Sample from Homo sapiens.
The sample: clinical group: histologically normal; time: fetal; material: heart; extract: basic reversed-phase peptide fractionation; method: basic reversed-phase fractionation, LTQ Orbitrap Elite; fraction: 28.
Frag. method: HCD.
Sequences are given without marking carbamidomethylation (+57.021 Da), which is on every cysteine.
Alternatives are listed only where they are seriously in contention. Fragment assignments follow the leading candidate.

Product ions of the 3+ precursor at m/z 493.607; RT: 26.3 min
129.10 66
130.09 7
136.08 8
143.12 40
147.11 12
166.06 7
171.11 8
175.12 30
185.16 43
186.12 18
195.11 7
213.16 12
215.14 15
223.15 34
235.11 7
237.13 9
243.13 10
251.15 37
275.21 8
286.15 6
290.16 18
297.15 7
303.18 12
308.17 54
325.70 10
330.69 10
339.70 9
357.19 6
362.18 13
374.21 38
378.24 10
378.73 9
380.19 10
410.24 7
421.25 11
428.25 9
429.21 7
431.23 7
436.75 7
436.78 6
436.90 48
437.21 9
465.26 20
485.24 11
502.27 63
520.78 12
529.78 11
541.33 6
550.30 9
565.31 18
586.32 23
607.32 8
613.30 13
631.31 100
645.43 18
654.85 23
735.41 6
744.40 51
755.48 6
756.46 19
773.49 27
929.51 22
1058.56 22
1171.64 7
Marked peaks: 175.12 is y(1) | 303.18 is y(2) | 374.21 is y(3) | 502.27 is y(4) | 631.31 is y(5) | 744.40 is y(6) | 436.75 is y(7)^2 | 929.51 is y(8) | 465.26 is y(8)^2 | 1058.56 is y(9) | 529.78 is y(9)^2 | 1171.64 is y(10) | 586.32 is y(10)^2 | 654.85 is y(11)^2 | 436.90 is y(11)^3 | 171.11 is b(2) | 308.17 is b(3) | 421.25 is b(4) | 550.30 is b(5) | 607.32 is b(6) | 735.41 is b(7) | 286.15 is y(2)-NH3 | 357.19 is y(3)-NH3 | 485.24 is y(4)-NH3 | 613.30 is y(5)-H2O | 520.78 is y(9)-H2O^2 | 290.16 is b(3)-H2O | 143.12 is a(2) | 186.12 is int(GK) | 215.14 is int(LE-CO) | 223.15 is int(HL-CO) | 237.13 is int(VH) | 243.13 is int(LE) | 251.15 is int(HL) | 362.18 is int(HLE-H2O) | 380.19 is int(HLE) | 428.25 is int(LEGK) | 437.21 is int(HLEG)
Peptide candidates: {"AVHLEGKIEQAQR": "near certain, 99%"}
Monoisotopic mass: 1477.8001 Da | Taxon: Homo sapiens | Measured neutral mass: 1477.799 Da